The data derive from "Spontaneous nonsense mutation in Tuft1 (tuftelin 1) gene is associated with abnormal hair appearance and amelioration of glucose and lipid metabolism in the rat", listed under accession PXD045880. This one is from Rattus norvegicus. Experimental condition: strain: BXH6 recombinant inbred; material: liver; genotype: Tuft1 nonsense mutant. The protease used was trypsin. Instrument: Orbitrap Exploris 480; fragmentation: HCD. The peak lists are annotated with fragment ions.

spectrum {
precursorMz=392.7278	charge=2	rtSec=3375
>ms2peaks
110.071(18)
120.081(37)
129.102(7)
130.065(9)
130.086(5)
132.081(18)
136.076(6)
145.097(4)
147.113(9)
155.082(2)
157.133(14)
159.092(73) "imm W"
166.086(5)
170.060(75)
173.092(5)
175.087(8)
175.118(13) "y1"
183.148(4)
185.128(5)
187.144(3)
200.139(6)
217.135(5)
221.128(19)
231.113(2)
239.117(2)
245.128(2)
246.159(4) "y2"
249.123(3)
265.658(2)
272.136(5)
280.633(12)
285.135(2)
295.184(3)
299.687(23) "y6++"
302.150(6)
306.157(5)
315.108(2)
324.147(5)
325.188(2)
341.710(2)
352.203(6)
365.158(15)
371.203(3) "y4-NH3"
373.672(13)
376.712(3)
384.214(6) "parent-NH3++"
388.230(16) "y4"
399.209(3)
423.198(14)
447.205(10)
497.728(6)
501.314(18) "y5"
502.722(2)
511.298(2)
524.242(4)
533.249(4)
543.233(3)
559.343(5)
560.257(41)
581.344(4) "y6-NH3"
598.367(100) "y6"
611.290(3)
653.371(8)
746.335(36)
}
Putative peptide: WPLAAAR
P(correct): 0.95
Runners-up: nothing close
Calculated mass: 783.4392 Da
Intensity explained: 34%
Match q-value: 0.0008
Organism: Rattus norvegicus